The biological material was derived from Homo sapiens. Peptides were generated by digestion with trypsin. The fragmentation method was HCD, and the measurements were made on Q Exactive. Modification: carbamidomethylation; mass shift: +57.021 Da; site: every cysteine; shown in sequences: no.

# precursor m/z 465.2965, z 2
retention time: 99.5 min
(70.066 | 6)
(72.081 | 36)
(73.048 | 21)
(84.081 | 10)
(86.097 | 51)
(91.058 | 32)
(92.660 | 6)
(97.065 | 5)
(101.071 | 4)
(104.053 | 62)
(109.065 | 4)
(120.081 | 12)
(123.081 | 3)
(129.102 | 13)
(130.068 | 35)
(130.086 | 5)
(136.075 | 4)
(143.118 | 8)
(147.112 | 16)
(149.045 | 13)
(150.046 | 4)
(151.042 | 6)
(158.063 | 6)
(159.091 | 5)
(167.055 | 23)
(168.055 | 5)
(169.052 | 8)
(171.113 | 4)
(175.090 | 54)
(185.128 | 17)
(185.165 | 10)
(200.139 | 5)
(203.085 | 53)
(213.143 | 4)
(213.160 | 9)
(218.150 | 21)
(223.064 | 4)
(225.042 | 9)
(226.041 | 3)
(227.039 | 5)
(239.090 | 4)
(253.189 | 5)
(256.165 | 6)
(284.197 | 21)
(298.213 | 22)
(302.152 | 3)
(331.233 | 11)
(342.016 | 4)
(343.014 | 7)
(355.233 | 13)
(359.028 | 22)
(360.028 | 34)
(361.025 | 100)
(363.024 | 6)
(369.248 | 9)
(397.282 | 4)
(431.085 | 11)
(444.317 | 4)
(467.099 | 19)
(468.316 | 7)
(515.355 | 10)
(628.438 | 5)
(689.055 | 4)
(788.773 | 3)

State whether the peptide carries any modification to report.
No, none to report.

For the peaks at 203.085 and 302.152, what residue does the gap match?
The two peaks differ by 99.067; this matches valine (V), residue mass 99.068.

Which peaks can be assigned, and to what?
147.11,y1
218.15,y2
331.23,y3
444.32,y4
515.36,y5
628.44,y6
203.09,b2
302.15,b3
129.10,y1-H2O
130.09,y1-NH3
200.14,y2-H2O
175.09,a2
284.20,int. AVL
298.21,int. LAL
355.23,int. AVLA
369.25,int. ALLA
397.28,int. VLAL
72.08,V immonium
84.08,K-NH3 immonium
86.10,L/I immonium
104.05,M immonium

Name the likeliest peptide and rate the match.
* MAVLALLAK (99%)

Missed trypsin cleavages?
Count: 0.

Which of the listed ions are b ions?
b2 and b3.